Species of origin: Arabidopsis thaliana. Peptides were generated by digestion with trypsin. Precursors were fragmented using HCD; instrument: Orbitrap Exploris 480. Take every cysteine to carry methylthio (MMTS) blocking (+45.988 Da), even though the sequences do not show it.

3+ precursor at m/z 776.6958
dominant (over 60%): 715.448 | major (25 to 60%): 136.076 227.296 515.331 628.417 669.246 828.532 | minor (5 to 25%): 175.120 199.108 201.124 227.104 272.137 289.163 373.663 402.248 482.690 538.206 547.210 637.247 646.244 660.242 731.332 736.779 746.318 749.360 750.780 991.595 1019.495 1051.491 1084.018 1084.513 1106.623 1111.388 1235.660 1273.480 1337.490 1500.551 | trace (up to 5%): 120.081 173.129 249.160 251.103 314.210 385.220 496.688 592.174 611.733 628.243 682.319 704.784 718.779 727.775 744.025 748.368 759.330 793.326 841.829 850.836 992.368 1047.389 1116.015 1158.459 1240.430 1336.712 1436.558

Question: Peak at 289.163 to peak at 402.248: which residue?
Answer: The two peaks differ by 113.085; this matches leucine or isoleucine (L/I), residue mass 113.084.

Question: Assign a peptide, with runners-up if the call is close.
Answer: PESERM[Oxidation]PCTEDYLSLILNR
ID confidence: 99%

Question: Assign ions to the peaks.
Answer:
715.448 y6
669.246 b11^2+
828.532 y7
136.076 imm(Y)
515.331 y4
628.417 y5
991.595 y8
402.248 y3
199.108 a2
1106.623 y9
227.104 b2
746.318 b6
1019.495 y17-64^2+
1084.513 y18-64^2+ iso1
1337.490 b11
1051.491 y17^2+
175.120 y1
1273.480 b11-64
750.780 b12^2+
1084.018 y18-64^2+
373.663 b6^2+
1500.551 b12
660.242 b11-18^2+
1235.660 y10
538.206 b9-18^2+
289.163 y2
201.124 LS internal
272.137 y2-17
547.210 b9^2+
1116.015 y18^2+
314.210 LSL internal
1436.558 b12-64
173.129 LS-28 internal
1158.459 b10-64
611.733 b10^2+
841.829 b14-18^2+
592.174 PCTED internal
1336.712 y11
385.220 y3-17
496.688 b8^2+
850.836 b14^2+
682.319 b6-64
992.368 b8